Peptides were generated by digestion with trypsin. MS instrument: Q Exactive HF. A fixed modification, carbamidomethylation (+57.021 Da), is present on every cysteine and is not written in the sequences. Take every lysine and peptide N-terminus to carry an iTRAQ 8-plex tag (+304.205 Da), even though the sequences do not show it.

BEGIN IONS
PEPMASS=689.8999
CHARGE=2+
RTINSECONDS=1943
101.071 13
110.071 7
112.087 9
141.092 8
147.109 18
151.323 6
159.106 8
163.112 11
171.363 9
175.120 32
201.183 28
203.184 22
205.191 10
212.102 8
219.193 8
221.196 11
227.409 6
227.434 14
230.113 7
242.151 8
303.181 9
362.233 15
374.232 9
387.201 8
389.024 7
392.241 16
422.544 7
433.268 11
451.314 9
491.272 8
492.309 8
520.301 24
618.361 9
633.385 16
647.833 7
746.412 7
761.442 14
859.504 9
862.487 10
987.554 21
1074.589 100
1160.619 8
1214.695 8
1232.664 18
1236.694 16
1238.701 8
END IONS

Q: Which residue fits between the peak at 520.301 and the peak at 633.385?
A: The peaks are 113.084 apart, matching leucine or isoleucine (L/I) with residue mass 113.084.

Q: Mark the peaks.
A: Q immonium at 101.071, R-NH3 immonium at 112.087, y_1 at 175.120, internal-GAI at 242.151, y_2 at 303.181, y_3-NH3 at 387.201, b_1 at 392.241, a_3 at 492.309, b_3 at 520.301, y_5 at 618.361, b_4 at 633.385, y_6 at 746.412, b_5 at 761.442, y_7 at 859.504, b_6 at 862.487, y_9 at 987.554

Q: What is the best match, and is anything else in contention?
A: SGAIQTITQR (confident)

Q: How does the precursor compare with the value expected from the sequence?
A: Error in ppm: -2.2 (calculated m/z 689.9014).

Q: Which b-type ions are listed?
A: b1, b3, b4, b5 and b6.